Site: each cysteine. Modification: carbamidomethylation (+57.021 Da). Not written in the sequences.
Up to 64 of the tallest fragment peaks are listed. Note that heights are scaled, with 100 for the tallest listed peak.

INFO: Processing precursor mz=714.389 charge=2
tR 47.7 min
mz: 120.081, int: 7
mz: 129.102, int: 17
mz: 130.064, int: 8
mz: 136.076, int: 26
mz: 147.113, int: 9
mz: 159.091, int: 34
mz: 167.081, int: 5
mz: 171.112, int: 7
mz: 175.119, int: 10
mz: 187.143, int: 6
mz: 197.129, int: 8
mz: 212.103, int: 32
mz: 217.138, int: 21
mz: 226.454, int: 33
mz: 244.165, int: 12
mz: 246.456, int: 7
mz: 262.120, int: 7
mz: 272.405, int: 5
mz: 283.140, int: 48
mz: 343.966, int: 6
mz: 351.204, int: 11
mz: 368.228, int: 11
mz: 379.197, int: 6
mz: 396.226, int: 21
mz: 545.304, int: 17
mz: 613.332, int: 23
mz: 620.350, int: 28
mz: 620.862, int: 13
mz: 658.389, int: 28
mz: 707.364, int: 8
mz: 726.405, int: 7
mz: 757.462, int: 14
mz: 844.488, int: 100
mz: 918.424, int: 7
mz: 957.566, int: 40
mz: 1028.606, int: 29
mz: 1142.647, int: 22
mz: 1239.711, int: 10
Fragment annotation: {"175.12": "y1", "545.30": "y5", "658.39": "y6", "757.46": "y7", "844.49": "y8", "957.57": "y9", "1028.61": "y10", "1142.65": "y11", "1239.71": "y12", "620.35": "y12²⁺", "171.11": "internal-AV", "212.10": "internal-PN", "283.14": "internal-PNA", "396.23": "internal-PNAI"}
Call: GMPNAISVLAVAER, secure, 99%
Monoisotopic mass: 1426.7602 Da; Explained intensity: 58%; Cleavages seen: 9 of 13; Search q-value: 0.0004

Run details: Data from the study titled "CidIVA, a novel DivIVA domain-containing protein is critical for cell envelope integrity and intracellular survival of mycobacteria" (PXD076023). Conditions of this sample: organism: Mycobacterium smegmatis; material: cell lysate immunoprecipitate; treatment: anti-FLAG pull-down; time: 12 h growth. Digestion: trypsin. Mass spectrometer orbitrap, fragmentation HCD.